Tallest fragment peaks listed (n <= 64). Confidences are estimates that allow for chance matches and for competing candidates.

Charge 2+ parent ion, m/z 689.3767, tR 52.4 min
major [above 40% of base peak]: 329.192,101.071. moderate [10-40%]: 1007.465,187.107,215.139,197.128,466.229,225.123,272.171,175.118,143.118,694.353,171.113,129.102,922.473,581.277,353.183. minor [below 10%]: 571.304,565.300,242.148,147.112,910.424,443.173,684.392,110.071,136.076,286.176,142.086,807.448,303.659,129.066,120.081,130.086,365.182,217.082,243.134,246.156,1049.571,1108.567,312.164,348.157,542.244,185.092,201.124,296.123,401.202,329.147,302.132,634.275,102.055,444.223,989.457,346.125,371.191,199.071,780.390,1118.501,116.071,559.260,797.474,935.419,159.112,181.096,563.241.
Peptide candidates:
1. GIVK[Carboxymethyl]DIIHDPGR, 65%
2. GLVK[Carboxymethyl]DIIHDPGR, 10%
Leucine and isoleucine cannot be told apart here.
Observed mass: 1376.739 Da
Fragment assignments (first sequence):
110.071	immonium H
143.118	a2
171.113	b2
175.118	y1
312.164	y3-NH3
329.192	y3
401.202	int. VK[Carboxymethyl]D
444.223	y4
565.300	b10-NH3(2+)
571.304	b5
581.277	y5
684.392	b6
694.353	y6
797.474	b7
807.448	y7
922.473	y8
1049.571	b9
1108.567	y9

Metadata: Species listed for the study: Caenorhabditis elegans and Homo sapiens. For digestion, trypsin was used. Acquisition: HCD on Q Exactive HF.